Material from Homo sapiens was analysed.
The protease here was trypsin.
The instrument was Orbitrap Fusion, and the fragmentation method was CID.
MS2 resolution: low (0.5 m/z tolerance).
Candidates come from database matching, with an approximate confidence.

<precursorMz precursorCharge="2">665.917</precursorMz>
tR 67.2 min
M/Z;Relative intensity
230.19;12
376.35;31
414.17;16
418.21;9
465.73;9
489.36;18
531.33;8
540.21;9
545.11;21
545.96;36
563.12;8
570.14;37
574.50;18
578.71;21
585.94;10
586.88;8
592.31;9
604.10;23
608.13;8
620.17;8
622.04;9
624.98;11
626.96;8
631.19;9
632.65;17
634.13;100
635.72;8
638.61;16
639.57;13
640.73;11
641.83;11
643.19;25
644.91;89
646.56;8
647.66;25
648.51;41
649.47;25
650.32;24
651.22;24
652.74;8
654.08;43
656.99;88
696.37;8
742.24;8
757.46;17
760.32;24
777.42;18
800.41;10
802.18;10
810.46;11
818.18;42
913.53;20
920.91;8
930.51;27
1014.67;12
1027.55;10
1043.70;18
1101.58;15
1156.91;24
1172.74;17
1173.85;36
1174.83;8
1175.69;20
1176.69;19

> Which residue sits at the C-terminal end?
Arginine [R].

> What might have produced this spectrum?
1. (tmt)-SGSISVK(ac)IIR, probability 99%

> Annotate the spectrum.
* 757.46 = y6
* 1014.67 = y9 +GSI
* 574.50 = b4
* 760.32 = b6 +SV
* 930.51 = b7 +K(ac)
* 1043.70 = b8 +I
* 643.19 = b5-H2O
* 913.53 = b7-NH3
* 656.99 = precursor-H2O^2

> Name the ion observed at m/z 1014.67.
Identity of m/z 1014.67: y9 - the last 9 residues (GSISVKIIR), charge 1+.

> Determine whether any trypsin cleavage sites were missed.
No, none.

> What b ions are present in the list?
b4, b6, b7 and b8.